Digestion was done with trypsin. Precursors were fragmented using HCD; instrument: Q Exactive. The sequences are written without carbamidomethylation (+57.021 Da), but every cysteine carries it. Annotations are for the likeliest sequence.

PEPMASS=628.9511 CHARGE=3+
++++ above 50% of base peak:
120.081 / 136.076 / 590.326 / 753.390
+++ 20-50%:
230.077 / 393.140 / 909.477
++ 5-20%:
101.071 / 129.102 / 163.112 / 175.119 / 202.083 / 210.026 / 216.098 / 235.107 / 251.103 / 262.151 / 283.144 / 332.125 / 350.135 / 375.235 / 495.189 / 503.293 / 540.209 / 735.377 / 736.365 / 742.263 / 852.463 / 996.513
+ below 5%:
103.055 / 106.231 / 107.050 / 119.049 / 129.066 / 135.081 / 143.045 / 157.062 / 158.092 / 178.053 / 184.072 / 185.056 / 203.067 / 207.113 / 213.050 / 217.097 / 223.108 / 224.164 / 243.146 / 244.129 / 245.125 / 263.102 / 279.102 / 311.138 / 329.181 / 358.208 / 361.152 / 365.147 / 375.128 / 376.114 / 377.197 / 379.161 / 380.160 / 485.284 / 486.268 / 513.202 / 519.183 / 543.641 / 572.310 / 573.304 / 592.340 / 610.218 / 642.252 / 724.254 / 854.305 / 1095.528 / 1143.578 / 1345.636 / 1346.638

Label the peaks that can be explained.
175.119 → y1
262.151 → y2
375.235 → y3
503.293 → y4
590.326 → y5
753.390 → y6
377.197 → y6++
852.463 → y7
909.477 → y8
996.513 → y9
1143.578 → y10
1345.636 → y12
230.077 → b2
393.140 → b3
540.209 → b4
742.263 → b6
158.092 → y1-NH3
245.125 → y2-NH3
358.208 → y3-NH3
485.284 → y4-H2O
486.268 → y4-NH3
243.146 → y4-H2O++
572.310 → y5-H2O
573.304 → y5-NH3
735.377 → y6-H2O
736.365 → y6-NH3
213.050 → b2-NH3
375.128 → b3-H2O
376.114 → b3-NH3
610.218 → b5-NH3
724.254 → b6-H2O
202.083 → a2
365.147 → a3
185.056 → internal SD-H2O
203.067 → internal SD
207.113 → internal FS-CO
216.098 → internal SQ
217.097 → internal FS-H2O
223.108 → internal YS-CO
235.107 → internal FS
244.129 → internal SGV
251.103 → internal YS
263.102 → internal DF
283.144 → internal YF-CO
311.138 → internal YF
329.181 → internal SQI
332.125 → internal FSD-H2O
350.135 → internal FSD
361.152 → internal YSQ-H2O
379.161 → internal YSQ
101.071 → Imm-Q
120.081 → Imm-F
136.076 → Imm-Y
1346.638 → y12 isotope

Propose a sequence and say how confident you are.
{"NDYFSDFSGVYSQISR": 0.99}

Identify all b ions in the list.
b2, b3, b4 and b6.

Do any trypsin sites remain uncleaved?
No missed cleavages.